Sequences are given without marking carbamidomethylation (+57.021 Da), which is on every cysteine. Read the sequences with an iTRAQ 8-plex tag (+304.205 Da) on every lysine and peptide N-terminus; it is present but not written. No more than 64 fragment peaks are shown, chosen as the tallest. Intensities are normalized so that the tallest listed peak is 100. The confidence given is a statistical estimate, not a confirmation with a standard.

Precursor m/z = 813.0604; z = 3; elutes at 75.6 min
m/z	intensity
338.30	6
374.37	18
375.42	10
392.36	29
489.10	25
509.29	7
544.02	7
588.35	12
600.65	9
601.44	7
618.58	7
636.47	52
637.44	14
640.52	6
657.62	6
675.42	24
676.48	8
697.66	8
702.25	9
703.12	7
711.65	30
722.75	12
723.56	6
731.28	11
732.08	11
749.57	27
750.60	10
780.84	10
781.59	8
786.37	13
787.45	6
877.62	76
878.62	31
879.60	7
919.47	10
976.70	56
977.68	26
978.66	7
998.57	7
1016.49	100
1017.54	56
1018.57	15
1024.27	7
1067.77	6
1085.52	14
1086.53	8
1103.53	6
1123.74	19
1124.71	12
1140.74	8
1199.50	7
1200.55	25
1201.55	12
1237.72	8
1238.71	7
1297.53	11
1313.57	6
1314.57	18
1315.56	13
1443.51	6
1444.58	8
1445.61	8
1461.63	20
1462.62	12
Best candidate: SPFLQVFNN[Ammonia-loss]SPDESSYYR
Match confidence: 80%
Competing matches: SPFLQVFN[Ammonia-loss]NSPDESSYYR (5%)
Localization is not certain.
Measured neutral mass: 2436.159 Da
Peak assignments (first sequence): 1016.49 (y8) | 877.62 (b5) | 1017.54 (y8 iso1) | 976.70 (b6) | 636.47 (b3) | 878.62 (b5 iso1) | 711.65 (b10^2) | 392.36 (b1) | 749.57 (b4) | 977.68 (b6 iso1) | 489.10 (b6^2) | 1200.55 (y10) | 675.42 (y5) | 1461.63 (y12) | 1123.74 (b7) | 1314.57 (y11) | 637.44 (b3 iso1) | 1085.52 (y9-18) | 1315.56 (y11 iso1) | 786.37 (y6-18) | 1124.71 (b7 iso1) | 588.35 (y4) | 1462.62 (y12 iso1) | 1201.55 (y10 iso1) | 731.28 (y12^2) | 780.84 (y13^2) | 919.47 (y7) | 750.60 (b4 iso1) | 600.65 (y10^2) | 676.48 (y5 iso1) | 1086.53 (y9-18 iso1) | 1237.72 (b8) | 1238.71 (b8 iso1) | 618.58 (b3-18) | 998.57 (y8-18) | 338.30 (y2) | 1103.53 (y9)

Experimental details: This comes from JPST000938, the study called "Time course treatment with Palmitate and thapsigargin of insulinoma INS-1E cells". Taxonomy: Rattus rattus. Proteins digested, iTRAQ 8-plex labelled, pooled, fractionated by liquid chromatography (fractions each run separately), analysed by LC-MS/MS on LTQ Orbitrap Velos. The sample: material: INS-1E insulinoma cells; strain: INS-1E. Digestion was done with trypsin. Note that the data were acquired on LTQ Orbitrap Velos with CID fragmentation. Expect fragment mass errors of up to 0.5 m/z.